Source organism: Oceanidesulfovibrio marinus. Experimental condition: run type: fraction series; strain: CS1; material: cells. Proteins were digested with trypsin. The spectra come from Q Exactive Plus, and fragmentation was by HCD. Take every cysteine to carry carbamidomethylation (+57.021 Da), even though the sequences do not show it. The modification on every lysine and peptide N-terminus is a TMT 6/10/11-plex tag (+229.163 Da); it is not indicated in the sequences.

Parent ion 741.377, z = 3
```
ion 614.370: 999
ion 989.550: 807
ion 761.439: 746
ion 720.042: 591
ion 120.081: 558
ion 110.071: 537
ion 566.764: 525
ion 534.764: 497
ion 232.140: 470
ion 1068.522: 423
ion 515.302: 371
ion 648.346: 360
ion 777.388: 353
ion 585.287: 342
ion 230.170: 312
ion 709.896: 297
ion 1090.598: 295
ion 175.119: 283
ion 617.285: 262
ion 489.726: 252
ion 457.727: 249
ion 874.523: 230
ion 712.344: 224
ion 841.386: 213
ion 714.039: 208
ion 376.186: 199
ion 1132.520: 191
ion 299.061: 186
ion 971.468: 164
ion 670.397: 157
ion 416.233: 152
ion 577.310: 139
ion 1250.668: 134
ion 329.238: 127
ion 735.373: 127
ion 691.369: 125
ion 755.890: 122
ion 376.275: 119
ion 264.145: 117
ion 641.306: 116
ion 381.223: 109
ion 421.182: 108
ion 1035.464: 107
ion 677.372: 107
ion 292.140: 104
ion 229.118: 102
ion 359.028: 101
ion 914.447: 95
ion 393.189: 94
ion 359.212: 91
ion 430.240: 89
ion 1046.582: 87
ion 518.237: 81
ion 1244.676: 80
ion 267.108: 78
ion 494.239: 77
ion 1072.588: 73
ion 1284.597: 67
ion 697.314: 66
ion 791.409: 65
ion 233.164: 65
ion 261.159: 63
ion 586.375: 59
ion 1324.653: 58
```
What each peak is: y1 (175.119); y3 (393.189); y4 (494.239); y5 (641.306); y6 (712.344); y7 (841.386); y8^2 (489.726); y9 (1035.464); y9^2 (518.237); y10 (1132.520); y10^2 (566.764); y11^2 (617.285); b2 (416.233); b3 (515.302); b4 (614.370); b5 (761.439); b6 (874.523); b7 (989.550); b8 (1090.598); b10 (1244.676); b11^2 (691.369); b12^2 (755.890); b13^2 (791.409); y4-CH4SO (430.240); y5-CH4SO (577.310); y6-CH4SO (648.346); y7-CH4SO (777.388); y8-CH4SO (914.447); y8-CH4SO^2 (457.727); y9-CH4SO (971.468); y10-CH4SO (1068.522); y10-CH4SO^2 (534.764); y11-CH4SO^2 (585.287); y12-CH4SO (1284.597); b8-H2O (1072.588); a4 (586.375); precursor-CH4SO^3 (720.042); precursor-H2O^3 (735.373); internal-EV (229.118); internal-FL-CO (233.164); internal-FL (261.159); internal-HE (267.108); internal-PGH (292.140); internal-FLD (376.186); internal-PGHE (421.182); Imm-H (110.071); Imm-F (120.081); cleaved tag (230.170)
First choice: GEVVFLDTPGHEAFTAM[Oxidation]R (near certain)
PTMs: oxidation on M17
Formula: C96[13C]4H153N24[15N]O30S
Calculated monoisotopic mass: 2221.1040 Da
Share of listed intensity explained: 83%
Protein match: Translation initiation factor IF-2 (infB, A0A6P1ZGM7)
Protein positions: 524-541
Protein's organism: Oceanidesulfovibrio marinus
Neutral mass: 2221.109 Da